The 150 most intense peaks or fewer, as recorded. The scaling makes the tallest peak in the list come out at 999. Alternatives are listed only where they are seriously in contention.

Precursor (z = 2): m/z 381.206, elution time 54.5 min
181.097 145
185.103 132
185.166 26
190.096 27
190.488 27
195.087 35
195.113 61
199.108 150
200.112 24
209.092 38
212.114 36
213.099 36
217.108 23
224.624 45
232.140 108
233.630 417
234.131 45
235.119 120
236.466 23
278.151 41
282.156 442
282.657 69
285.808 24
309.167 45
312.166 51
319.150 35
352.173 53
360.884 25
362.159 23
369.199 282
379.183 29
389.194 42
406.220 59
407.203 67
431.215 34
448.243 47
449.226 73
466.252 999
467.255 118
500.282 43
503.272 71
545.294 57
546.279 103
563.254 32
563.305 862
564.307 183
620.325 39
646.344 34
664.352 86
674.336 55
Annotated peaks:
m/z 232.140: y2 +GR
m/z 369.199: y3 +H
m/z 466.252: y4 +P
m/z 233.630: y4++
m/z 563.305: y5 +P
m/z 282.156: y5++
m/z 664.352: y6 +T
m/z 199.108: b2 +PT
m/z 352.173: y3-NH3
m/z 448.243: y4-H2O
m/z 449.226: y4-NH3
m/z 546.279: y5-NH3
m/z 646.344: y6-H2O
m/z 181.097: b2-H2O
m/z 278.151: b3-H2O
m/z 195.087: int. HG
m/z 195.113: int. PP
m/z 235.119: int. PH
m/z 389.194: int. PPHG
m/z 200.112: b2 M+1
m/z 234.131: y4++ M+1
m/z 282.657: y5++ M+1
m/z 467.255: y4 M+1
m/z 564.307: y5 M+1
Top candidate: PTPPHGR
Probability correct: 0.99
Modifications: none
Molecular formula: C33H52N12O9
Calculated mass: 760.3980 Da
Bond coverage: 5 of 6
Precursor neutral mass: 760.397 Da
Peptide ends: one end was not made by the enzyme
Order taken from the database: G6-R7

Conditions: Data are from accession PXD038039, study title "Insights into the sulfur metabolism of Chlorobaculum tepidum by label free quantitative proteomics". The sample analysed here came from Chlorobaculum tepidum TLS. Sample details: material: whole cell lysate; time: 40 hours post incubation. The protease used was trypsin. Fragmentation used: HCD.